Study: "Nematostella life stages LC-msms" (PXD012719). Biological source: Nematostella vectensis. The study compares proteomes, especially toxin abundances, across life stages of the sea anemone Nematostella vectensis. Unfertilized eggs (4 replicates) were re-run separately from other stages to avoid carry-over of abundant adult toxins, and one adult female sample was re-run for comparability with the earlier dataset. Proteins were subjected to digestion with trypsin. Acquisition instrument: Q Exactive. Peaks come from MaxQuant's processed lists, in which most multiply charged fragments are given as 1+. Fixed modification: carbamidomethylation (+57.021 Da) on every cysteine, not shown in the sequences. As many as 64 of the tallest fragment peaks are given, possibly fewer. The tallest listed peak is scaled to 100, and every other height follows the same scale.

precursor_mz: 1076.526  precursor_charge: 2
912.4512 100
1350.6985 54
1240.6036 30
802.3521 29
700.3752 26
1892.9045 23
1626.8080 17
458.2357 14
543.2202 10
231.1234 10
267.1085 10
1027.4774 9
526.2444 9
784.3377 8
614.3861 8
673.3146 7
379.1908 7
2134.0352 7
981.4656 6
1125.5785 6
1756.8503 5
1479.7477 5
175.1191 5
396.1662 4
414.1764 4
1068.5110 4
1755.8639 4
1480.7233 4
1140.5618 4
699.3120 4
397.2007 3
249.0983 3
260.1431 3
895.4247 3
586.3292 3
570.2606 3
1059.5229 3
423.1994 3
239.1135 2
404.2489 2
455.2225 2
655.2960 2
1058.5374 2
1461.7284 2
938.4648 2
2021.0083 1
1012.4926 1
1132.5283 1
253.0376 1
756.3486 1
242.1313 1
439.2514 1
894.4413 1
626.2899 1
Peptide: MKHEFEPLLDPDNKPGER, 0.99
Modifications: none | Formula: C94H146N26O30S | Share of listed intensity explained: 86% | Cleavages seen: 13 of 17 | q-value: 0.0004 | From protein: UspA domain-containing protein (NEMVEDRAFT_v1g242155, A7S1B4) | Order not shown by the fragments: P7-L8, P11-D12, P15-E17
Identified fragments:
912.4512 100 "y8"
1350.6985 54 "y12"
1240.6036 30 "b10"
802.3521 29 "b6"
700.3752 26 "y6"
1892.9045 23 "y16"
1626.8080 17 "y14"
458.2357 14 "y4"
543.2202 10 "internal HEFE"
231.1234 10 "?"
267.1085 10 "internal HE"
1027.4774 9 "y9"
526.2444 9 "b4"
784.3377 8 "b6-H2O"
614.3861 8 "?"
673.3146 7 "b5"
379.1908 7 "b3-H2O"
2134.0352 7 "?"
981.4656 6 "?"
1125.5785 6 "b9"
1756.8503 5 "?"
1479.7477 5 "y13"
175.1191 5 "y1"
396.1662 4 "internal HEF-H2O"
414.1764 4 "internal HEF"
1068.5110 4 "?"
1755.8639 4 "y15"
1480.7233 4 "?"
1140.5618 4 "y10"
699.3120 4 "?"
397.2007 3 "b3"
249.0983 3 "internal HE-H2O"
260.1431 3 "b2"
895.4247 3 "y8-NH3"
586.3292 3 "y5"
570.2606 3 "?"
1059.5229 3 "?"
423.1994 3 "?"
239.1135 2 "internal HE-CO"
404.2489 2 "?"
455.2225 2 "internal PDNK"
655.2960 2 "b5-H2O"
1058.5374 2 "?"
1461.7284 2 "y13-H2O"
938.4648 2 "?"
2021.0083 1 "y17"
1012.4926 1 "b8"
1132.5283 1 "?"
253.0376 1 "?"
756.3486 1 "?"
242.1313 1 "b2-H2O"
439.2514 1 "?"
894.4413 1 "y8-H2O"
626.2899 1 "?"